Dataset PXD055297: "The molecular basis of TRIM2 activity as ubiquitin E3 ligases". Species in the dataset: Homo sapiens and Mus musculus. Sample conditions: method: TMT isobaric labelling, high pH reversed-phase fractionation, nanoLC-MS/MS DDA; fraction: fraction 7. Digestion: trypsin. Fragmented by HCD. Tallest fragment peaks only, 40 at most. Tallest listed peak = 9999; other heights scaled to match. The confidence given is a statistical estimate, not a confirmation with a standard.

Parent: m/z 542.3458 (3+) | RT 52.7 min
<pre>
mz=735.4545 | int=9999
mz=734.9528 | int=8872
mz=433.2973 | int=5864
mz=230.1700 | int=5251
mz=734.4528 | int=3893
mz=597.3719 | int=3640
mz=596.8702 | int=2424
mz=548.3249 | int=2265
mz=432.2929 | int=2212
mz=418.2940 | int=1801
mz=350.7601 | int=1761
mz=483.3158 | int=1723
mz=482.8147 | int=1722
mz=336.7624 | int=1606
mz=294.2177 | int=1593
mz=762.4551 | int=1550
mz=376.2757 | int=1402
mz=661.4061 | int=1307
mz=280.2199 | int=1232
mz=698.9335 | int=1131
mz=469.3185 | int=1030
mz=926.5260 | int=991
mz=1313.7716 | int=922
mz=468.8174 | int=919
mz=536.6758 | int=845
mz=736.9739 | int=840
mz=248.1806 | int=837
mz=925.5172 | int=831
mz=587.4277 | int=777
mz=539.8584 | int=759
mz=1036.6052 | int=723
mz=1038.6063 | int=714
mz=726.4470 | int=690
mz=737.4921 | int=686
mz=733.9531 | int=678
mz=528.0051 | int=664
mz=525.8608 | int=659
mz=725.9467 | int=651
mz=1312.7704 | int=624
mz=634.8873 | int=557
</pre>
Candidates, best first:
1. [TMT6plex]-K[TMT6plex]LYTLDGK[TMT6plex] (0.99)
Mods: a TMT 6/10/11-plex tag on the N-terminus, a TMT 6/10/11-plex tag on K1 and a TMT 6/10/11-plex tag on K8; Precursor error: -0.8 ppm; Share of listed intensity explained: 42%; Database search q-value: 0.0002; Order not shown by the fragments: none
Matched peaks: 376.2757: y1; 433.2973: y2; 548.3249: y3; 661.4061: y4; 762.4551: y5; 925.5172: y6; 1038.6063: y7; 587.4277: b1; 294.2177: b1^2+; 350.7601: b2^2+; 432.2929: b3^2+; 482.8147: b4^2+; 596.8702: b6^2+; 536.6758: prec-17^3+; 230.1700: cleaved tag; 483.3158: b4^2+ isotope